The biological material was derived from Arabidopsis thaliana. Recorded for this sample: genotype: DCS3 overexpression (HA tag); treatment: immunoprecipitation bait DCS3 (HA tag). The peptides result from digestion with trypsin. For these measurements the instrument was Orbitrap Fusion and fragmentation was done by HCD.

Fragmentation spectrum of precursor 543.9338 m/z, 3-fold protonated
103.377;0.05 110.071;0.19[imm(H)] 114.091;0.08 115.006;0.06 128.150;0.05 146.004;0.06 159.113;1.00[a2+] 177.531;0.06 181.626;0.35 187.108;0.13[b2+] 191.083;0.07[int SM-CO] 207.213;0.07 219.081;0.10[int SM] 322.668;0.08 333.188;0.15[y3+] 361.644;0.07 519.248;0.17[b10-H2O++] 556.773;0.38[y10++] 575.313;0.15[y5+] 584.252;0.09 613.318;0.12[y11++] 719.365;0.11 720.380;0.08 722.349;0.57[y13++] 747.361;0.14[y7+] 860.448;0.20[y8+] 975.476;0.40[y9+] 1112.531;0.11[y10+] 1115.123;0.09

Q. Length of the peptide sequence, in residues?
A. The peptide has 15 residues.

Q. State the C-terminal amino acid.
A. R = arginine.

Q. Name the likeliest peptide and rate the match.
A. {"SVSMLHDLGDLEASR": "confident, 99%"}

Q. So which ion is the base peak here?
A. At m/z 159.113: a2+, corresponding to the first 2 residues (SV), charge 1+, minus CO.

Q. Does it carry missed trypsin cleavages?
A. No site was missed.